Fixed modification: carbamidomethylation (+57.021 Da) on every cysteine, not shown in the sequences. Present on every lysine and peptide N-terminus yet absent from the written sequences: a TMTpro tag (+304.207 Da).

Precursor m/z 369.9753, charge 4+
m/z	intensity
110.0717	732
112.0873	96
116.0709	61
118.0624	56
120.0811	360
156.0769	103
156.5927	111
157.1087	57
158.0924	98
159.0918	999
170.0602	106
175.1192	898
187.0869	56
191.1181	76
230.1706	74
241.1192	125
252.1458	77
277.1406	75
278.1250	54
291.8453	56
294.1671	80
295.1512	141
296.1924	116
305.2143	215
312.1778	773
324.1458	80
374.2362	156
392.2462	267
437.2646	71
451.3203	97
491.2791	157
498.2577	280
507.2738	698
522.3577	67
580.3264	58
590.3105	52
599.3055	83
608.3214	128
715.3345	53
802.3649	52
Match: ADLHEKR (strong, 95%)
Modifications: only the fixed ones; Formula: C52[13C]14H111N15[15N]4O18; Monoisotopic mass: 1475.8706 Da; Share of listed intensity explained: 30%; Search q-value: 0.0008; Measured neutral mass: 1475.872 Da
Annotated peaks: Imm-H 110.0717, Imm-R-NH3 112.0873, y1-H2O 157.1087, y1-NH3 158.0924, y1 175.1192, y4^3 291.8453, cleaved tag 305.2143, y4^2 437.2646, b2 491.2791

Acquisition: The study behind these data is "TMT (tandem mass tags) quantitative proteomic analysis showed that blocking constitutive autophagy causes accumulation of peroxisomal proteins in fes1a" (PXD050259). This one is from Arabidopsis thaliana. Recorded for this sample: material: seedlings; medium: MS solid medium. The protease used was trypsin. Instrument: Q Exactive HF, HCD.